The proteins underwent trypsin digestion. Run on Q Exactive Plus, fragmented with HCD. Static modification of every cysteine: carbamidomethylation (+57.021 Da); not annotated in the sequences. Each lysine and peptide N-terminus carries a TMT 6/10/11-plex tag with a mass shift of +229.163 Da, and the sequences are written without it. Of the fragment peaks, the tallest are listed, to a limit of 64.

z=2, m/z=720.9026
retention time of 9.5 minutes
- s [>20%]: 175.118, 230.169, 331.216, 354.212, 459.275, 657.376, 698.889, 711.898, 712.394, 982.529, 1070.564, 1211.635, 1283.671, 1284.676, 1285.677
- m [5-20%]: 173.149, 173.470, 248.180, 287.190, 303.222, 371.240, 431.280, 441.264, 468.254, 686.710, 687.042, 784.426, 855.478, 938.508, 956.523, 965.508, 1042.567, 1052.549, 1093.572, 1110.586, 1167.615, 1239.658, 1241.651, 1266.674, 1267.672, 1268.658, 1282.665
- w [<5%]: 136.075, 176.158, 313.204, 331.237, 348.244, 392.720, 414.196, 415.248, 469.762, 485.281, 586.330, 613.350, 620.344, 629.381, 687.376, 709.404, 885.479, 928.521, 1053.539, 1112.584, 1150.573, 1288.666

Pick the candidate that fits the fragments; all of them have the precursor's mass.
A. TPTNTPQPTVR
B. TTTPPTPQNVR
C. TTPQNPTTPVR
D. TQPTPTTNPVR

Best fit: D
Matched fragment ions of the b and y series: 5 for A, 6 for B, 10 for C and 18 for D.

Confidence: firm
Interpreted peaks: 982.529 [y9] | 459.275 [b2] | 230.169 [tag ion] | 1070.564 [b8] | 175.118 [y1] | 331.216 [b1] | 657.376 [b4] | 712.394 [precursor-NH3++] | 711.898 [precursor-H2O++] | 354.212 [y3-NH3] | 1110.586 [y10] | 784.426 [y7] | 431.280 [a2] | 371.240 [y3] | 1267.672 [b10 isotope] | 938.508 [b7-H2O] | 303.222 [a1] | 956.523 [b7] | 1266.674 [b10] | 468.254 [y4-NH3] | 441.264 [b2-H2O] | 965.508 [y9-NH3] | 855.478 [b6] | 1042.567 [a8] | 1052.549 [b8-H2O] | 1167.615 [b9] | 629.381 [a4] | 1053.539 [b8-NH3] | 485.281 [y4] | 586.330 [y5] | 885.479 [y8] | 687.376 [y6] | 928.521 [a7] | 414.196 [int(PTTN)] | 392.720 [y7++]